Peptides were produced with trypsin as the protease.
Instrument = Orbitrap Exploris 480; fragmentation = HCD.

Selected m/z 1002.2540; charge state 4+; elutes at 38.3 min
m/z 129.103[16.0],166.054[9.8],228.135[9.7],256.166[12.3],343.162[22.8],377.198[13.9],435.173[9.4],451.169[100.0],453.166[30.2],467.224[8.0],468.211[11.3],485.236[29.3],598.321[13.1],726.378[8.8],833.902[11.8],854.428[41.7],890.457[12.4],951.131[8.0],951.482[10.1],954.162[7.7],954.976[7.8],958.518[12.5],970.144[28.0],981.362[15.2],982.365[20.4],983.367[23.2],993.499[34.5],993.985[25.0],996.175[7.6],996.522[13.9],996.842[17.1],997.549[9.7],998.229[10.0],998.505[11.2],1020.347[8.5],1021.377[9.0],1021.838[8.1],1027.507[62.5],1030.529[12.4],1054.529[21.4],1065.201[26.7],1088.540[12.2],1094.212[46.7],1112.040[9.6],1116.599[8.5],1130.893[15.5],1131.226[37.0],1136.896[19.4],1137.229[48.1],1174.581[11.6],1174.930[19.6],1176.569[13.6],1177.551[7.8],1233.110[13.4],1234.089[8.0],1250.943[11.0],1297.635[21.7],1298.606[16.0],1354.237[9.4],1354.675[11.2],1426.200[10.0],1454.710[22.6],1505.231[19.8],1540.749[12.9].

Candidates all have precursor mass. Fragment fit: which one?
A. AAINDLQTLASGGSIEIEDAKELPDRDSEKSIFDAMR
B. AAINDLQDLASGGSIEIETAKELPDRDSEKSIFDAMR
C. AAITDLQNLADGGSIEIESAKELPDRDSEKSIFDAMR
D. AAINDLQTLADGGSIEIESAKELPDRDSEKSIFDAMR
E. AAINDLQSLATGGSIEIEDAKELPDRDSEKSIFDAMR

Answer: E
The matched b and y ions number 22 for A, 15 for B, 9 for C, 15 for D and 27 for E.

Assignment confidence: 99%
Peaks accounted for: 228.135 int(IN), 256.166 b3, 343.162 int(IND), 377.198 y3, 467.224 b5-18, 468.211 b5-17, 485.236 b5, 598.321 b6, 726.378 b7, 833.902 y14(2+), 951.131 y25(3+), 954.976 y16(2+), 970.144 y26(3+), 997.549 b10, 1027.507 y28(3+), 1054.529 y18(2+), 1065.201 y29(3+), 1094.212 y30(3+), 1112.040 y19(2+), 1136.896 y31(3+), 1137.229 y31(3+)+i, 1174.581 y32(3+), 1176.569 y20(2+), 1233.110 y21(2+), 1250.943 y34(3+), 1297.635 y22(2+), 1298.606 y11, 1354.675 b26(2+), 1426.200 y25(2+), 1454.710 y12, 1505.231 y27(2+), 1540.749 y28(2+)